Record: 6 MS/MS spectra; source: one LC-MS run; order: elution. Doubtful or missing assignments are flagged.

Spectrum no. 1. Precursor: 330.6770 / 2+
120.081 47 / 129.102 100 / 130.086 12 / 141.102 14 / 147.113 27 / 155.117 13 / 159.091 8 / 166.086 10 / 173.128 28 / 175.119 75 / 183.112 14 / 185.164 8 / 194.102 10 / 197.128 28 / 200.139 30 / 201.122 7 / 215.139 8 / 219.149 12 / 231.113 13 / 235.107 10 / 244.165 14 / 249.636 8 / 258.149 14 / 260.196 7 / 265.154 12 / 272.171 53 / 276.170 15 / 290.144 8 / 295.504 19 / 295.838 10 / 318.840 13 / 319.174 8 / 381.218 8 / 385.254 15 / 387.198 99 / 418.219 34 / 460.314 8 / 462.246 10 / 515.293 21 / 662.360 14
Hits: no peptide assigned
Measured neutral mass: 659.339 Da

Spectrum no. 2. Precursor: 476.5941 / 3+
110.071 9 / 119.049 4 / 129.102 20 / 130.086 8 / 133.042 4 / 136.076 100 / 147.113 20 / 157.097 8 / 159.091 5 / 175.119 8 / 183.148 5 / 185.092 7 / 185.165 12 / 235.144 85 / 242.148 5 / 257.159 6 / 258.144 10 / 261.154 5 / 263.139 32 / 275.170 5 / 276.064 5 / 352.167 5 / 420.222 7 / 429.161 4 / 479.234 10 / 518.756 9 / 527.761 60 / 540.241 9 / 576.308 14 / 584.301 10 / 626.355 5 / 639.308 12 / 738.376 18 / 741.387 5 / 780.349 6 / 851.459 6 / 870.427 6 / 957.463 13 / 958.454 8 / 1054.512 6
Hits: unknown
Measured neutral mass: 1426.760 Da

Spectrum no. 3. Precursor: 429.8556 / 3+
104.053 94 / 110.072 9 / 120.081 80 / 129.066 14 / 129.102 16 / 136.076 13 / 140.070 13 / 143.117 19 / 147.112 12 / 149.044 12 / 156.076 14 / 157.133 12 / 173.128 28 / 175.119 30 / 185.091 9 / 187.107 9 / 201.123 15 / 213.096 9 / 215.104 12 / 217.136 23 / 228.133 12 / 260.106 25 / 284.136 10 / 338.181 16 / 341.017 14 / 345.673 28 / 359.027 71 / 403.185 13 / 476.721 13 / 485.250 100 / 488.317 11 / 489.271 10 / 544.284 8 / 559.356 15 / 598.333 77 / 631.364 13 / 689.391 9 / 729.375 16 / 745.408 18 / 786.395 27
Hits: not identified
Measured neutral mass: 1286.545 Da
Seems to contain ions of: AGMIFYR (2+, m/z 429.22): b2 129.066, y1 175.119, b3 260.106, y2 338.181, y3 485.250, y4 598.333, y5 729.375, y6 786.395

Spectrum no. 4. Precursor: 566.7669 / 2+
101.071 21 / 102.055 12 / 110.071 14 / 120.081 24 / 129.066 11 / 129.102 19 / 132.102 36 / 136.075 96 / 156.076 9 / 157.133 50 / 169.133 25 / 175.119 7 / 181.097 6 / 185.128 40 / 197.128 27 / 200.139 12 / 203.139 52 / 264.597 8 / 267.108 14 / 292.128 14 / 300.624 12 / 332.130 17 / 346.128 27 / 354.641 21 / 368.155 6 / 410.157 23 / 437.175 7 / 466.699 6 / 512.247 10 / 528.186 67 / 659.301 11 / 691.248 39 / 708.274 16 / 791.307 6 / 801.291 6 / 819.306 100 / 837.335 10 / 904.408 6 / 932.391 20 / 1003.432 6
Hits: unknown
Measured neutral mass: 1131.519 Da

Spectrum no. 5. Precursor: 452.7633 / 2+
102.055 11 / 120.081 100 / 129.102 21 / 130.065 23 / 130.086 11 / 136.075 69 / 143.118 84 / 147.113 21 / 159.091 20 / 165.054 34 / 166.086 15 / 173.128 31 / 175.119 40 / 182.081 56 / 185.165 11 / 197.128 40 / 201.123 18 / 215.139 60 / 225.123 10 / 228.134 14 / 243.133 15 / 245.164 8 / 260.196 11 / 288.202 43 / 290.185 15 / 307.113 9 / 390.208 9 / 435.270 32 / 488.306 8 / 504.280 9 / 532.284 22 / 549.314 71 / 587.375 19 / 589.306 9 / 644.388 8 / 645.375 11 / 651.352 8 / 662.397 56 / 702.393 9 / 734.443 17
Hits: {"ELLNFLR": "90%"}
Calculated monoisotopic mass: 903.5178 Da
Explained intensity: 45%
Measured neutral mass: 903.512 Da
Order taken from the database: E1-L2
Peak assignments:
102.055 11 "a1" / 120.081 100 "imm F" / 129.102 21 "unknown" / 130.065 23 "unknown" / 130.086 11 "unknown" / 136.075 69 "unknown" / 143.118 84 "unknown" / 147.113 21 "unknown" / 159.091 20 "unknown" / 165.054 34 "unknown" / 166.086 15 "unknown" / 173.128 31 "unknown" / 175.119 40 "y1" / 182.081 56 "unknown" / 185.165 11 "unknown" / 197.128 40 "unknown" / 201.123 18 "unknown" / 215.139 60 "a2" / 225.123 10 "b2-H2O" / 228.134 14 "internal-LN" / 243.133 15 "b2" / 245.164 8 "unknown" / 260.196 11 "unknown" / 288.202 43 "y2" / 290.185 15 "unknown" / 307.113 9 "unknown" / 390.208 9 "unknown" / 435.270 32 "y3" / 488.306 8 "unknown" / 504.280 9 "unknown" / 532.284 22 "y4-NH3" / 549.314 71 "y4" / 587.375 19 "unknown" / 589.306 9 "unknown" / 644.388 8 "unknown" / 645.375 11 "y5-NH3" / 651.352 8 "unknown" / 662.397 56 "y5" / 702.393 9 "unknown" / 734.443 17 "unknown"

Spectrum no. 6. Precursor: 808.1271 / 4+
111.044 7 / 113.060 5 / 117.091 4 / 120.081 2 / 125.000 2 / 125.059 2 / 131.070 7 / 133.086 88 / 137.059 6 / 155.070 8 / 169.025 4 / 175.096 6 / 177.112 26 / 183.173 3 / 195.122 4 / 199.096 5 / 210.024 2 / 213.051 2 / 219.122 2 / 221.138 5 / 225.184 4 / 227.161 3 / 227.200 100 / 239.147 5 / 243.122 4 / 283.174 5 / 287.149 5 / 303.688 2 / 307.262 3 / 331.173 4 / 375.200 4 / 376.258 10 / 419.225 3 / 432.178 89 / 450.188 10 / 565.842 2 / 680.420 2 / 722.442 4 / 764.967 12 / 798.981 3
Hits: none found
Measured neutral mass: 3228.479 Da

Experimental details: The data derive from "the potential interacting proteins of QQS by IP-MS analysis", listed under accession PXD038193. The sample material stems from Arabidopsis thaliana. Proteolysis was carried out with trypsin. MS/MS on LTQ, fragmentation by HCD.